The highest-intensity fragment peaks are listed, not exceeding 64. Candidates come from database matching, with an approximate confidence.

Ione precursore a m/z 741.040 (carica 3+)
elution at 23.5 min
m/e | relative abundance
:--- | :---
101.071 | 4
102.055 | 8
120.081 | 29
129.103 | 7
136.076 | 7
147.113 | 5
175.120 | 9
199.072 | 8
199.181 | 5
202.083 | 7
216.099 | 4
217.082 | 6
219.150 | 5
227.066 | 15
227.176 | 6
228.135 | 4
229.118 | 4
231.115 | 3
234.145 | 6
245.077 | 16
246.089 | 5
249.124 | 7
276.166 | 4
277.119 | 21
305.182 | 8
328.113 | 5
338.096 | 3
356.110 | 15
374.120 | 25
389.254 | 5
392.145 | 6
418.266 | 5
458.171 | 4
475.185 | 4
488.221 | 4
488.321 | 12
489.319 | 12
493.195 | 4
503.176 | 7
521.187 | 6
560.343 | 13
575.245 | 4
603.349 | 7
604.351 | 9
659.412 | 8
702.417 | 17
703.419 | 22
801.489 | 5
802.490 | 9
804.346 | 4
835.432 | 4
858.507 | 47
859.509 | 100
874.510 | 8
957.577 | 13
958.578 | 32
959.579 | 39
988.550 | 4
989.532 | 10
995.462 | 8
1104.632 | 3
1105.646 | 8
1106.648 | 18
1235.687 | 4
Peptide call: MNEISTQVSELN(+0.98)SQVAALASK
Assignment confidence: 85%
Lower-ranked matches: something else 15%
Mods: deamidation on N12 | Calculated monoisotopic mass: 2220.0944 Da | Matched intensity: 14% | Bond coverage: 12 of 20 | Observed mass: 2220.098 Da
Interpreted peaks: 560.343 [y(6)], 989.532 [y(10)], 874.510 [y(9)], 659.412 [y(7)], 102.055 [imm. E], 305.182 [y(3)], 129.103 [y(1)-H2O], 234.145 [y(2)], 246.089 [b(2)], 147.113 [y(1)], 418.266 [y(4)], 804.346 [b(7)], 575.245 [b(5)], 101.071 [imm. Q], 488.221 [b(4)]

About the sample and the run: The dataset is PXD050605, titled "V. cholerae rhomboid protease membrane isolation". The sample material stems from Vibrio cholerae O1 biovar El Tor str. N16961. Sample conditions: strain: N16961; material: membrane fraction; fraction: gel band 10. Proteolytic enzyme: trypsin. The instrument in this experiment was Orbitrap Fusion Lumos.